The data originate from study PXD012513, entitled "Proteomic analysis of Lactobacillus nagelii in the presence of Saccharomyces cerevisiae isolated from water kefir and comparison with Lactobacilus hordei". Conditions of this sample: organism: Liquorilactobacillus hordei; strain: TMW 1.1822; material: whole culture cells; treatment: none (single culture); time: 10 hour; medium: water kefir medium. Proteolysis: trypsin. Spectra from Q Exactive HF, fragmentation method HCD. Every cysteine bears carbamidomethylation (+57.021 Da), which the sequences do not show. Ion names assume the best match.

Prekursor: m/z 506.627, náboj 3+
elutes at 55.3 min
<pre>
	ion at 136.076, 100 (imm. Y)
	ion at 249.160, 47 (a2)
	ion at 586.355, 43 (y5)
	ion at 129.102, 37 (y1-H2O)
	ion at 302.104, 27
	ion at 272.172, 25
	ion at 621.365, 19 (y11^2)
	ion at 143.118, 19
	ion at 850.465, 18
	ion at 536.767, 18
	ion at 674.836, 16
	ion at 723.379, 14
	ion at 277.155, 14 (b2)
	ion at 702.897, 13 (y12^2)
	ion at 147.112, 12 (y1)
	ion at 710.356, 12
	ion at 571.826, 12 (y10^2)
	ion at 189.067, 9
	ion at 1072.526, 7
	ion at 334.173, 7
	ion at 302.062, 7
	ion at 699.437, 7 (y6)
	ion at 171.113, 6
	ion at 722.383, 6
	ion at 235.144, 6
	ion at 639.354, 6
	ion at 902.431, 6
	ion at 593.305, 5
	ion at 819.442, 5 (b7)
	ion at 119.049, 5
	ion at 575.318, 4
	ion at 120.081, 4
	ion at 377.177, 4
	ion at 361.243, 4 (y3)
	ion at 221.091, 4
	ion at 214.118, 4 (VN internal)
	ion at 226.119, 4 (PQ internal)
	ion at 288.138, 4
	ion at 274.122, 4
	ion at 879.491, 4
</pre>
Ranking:
1. IYVNSNKIPQTLK | 0.99
Molecular formula: C69H116N18O20 | Share of listed intensity explained: 56% | Bonds covered: 7 of 12 | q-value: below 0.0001 | Source protein: Carboxypeptidase (BSQ49_07200, A0A3S6QPQ1) | Position in protein: 95-107 | Organism: Liquorilactobacillus hordei